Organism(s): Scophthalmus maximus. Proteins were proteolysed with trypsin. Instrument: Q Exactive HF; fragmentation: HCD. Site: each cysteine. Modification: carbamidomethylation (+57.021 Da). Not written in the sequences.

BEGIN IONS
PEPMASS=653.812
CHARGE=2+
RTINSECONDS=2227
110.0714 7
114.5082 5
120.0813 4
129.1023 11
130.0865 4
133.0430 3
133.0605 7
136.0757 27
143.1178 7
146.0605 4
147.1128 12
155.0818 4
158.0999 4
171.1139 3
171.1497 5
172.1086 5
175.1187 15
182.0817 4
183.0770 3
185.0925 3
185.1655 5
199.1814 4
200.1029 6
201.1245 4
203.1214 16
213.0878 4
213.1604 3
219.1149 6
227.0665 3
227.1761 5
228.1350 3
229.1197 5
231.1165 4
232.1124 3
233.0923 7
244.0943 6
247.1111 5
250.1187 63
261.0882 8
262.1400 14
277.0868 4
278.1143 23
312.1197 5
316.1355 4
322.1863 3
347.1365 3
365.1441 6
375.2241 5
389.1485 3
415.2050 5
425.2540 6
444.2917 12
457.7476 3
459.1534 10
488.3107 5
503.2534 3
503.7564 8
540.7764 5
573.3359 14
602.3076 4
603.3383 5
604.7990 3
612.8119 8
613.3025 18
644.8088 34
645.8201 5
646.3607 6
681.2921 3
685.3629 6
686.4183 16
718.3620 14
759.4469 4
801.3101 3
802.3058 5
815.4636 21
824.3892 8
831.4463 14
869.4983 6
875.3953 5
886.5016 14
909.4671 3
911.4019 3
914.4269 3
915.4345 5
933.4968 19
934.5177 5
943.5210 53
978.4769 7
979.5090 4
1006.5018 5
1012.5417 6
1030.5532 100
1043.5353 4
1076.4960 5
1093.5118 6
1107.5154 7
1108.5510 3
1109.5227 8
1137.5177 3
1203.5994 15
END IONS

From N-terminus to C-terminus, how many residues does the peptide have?
11 residues in total.

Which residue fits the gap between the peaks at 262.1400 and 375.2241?
Gap of 113.0841 observed, consistent with residue mass 113.0841 for leucine or isoleucine (L/I).

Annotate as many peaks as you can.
{"644.8088": "prec-H2O++", "831.4463": "y7", "262.1400": "y2", "718.3620": "y6", "147.1128": "y1", "129.1023": "y1-H2O", "459.1534": "b4-NH3", "978.4769": "y8", "1107.5154": "y9", "200.1029": "b2", "375.2241": "y3", "312.1197": "b3-NH3", "603.3383": "y5", "488.3107": "y4", "172.1086": "a2", "130.0865": "y1-NH3", "183.0770": "b2-NH3", "801.3101": "b7-H2O"}

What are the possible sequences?
QAEM[+15.9949]LDDLLDK
Chance of being right: 99%

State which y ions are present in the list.
y1, y2, y3, y4, y5, y6, y7, y8 and y9.

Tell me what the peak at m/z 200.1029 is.
m/z 200.1029 is assigned as b2, that is, the first 2 residues (QA), charge 1+.